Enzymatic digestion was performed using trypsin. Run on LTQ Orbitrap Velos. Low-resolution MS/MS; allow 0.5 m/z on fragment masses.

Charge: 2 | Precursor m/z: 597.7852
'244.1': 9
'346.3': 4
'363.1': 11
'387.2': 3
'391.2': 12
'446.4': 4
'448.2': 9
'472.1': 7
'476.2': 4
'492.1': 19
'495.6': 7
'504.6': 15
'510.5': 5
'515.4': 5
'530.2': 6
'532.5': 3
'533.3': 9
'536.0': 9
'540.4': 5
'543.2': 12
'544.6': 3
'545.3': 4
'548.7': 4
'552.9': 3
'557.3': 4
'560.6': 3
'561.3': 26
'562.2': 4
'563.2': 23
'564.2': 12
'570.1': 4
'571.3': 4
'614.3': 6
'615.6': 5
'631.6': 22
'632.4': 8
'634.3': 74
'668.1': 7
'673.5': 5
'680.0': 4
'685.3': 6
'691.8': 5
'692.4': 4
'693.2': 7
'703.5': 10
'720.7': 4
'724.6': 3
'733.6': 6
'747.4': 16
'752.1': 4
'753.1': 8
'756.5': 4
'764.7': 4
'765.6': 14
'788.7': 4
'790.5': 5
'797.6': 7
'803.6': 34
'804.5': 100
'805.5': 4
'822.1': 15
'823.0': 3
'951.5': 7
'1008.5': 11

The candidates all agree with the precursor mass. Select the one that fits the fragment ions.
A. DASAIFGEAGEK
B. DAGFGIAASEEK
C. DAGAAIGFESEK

(B)
Counting the matched b and y ions gives 4 for A, 17 for B and 9 for C.

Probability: 99%
Peak identities:
  244.1 b3
  363.1 a4
  387.2 y3-H2O
  391.2 b4
  448.2 b5
  476.2 y9^2+
  492.1 y4
  504.6 y10^2+
  533.3 a6
  543.2 b6-H2O
  545.3 y5-H2O
  561.3 b6
  562.2 b6 M+1
  563.2 y5
  614.3 b7-H2O
  634.3 y6
  685.3 b8-H2O
  703.5 b8
  747.4 y7
  790.5 b9
  804.5 y8
  805.5 y8 M+1
  951.5 y9
  1008.5 y10